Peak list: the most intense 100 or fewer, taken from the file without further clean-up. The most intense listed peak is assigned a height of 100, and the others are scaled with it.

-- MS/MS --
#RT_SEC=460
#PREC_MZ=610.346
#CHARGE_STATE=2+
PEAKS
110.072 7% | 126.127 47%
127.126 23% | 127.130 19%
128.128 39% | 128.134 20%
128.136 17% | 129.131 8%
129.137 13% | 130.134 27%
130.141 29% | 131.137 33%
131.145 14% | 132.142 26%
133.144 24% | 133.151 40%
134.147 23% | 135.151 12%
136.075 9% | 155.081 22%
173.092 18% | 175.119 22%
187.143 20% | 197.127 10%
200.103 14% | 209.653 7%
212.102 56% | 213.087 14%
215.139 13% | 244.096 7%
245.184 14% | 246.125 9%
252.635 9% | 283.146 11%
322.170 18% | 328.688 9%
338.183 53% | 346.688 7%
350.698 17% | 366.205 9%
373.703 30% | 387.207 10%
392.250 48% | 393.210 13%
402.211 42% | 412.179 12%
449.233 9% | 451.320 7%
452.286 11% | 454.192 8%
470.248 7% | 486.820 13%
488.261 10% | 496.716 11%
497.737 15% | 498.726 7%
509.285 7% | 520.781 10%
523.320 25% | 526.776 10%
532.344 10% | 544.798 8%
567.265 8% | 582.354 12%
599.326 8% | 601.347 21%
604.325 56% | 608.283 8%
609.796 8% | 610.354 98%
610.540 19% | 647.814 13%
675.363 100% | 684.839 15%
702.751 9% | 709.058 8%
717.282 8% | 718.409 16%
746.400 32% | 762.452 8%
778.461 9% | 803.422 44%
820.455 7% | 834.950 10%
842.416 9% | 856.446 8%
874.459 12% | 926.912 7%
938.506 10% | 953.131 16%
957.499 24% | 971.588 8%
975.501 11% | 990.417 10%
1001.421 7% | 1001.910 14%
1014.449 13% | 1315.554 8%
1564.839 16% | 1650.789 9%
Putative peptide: (+304.21)-SPDAAGATIL
Match confidence: almost certain, 99%
Molecular formula: C47[13C]7H91N11[15N]2O18
Theoretical neutral mass: 1218.6781 Da
Explained intensity: 45%
Bond coverage: 7 of 9
Source protein: Glutathione hydrolase 7 (GGT7, Q9UJ14)
Location: 653-662
Organism: Homo sapiens
Precursor neutral mass: 1218.677 Da
Order taken from the database: P2-D3
Annotation:
| m/z | ion |
|---|---|
| 126.13 | tag reporter |
| 127.13 | tag reporter |
| 127.13 | tag reporter |
| 128.13 | tag reporter |
| 128.13 | tag reporter |
| 128.14 | tag reporter |
| 129.13 | tag reporter |
| 129.14 | tag reporter |
| 130.13 | tag reporter |
| 130.14 | tag reporter |
| 131.14 | tag reporter |
| 131.15 | tag reporter |
| 132.14 | tag reporter |
| 133.14 | tag reporter |
| 133.15 | tag reporter |
| 134.15 | tag reporter |
| 135.15 | tag reporter |
| 200.10 | AAG internal |
| 245.18 | y2 |
| 392.25 | b1 |
| 601.35 | prec-18^2 |
| 604.33 | b3 |
| 675.36 | b4 |
| 718.41 | a5 |
| 746.40 | b5 |
| 803.42 | b6 |
| 856.45 | b7-18 |
| 874.46 | b7 |
| 957.50 | b8-18 |
| 975.50 | b8 |

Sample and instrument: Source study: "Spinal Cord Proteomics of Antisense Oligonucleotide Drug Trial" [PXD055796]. Species sampled: Homo sapiens. Recorded for this sample: run type: fraction series; material: spinal cord tissue; extract: high-pH reversed-phase peptide fraction; fraction: 58. The proteins were cleaved with trypsin. Fragmentation by HCD; spectra measured on Orbitrap Astral.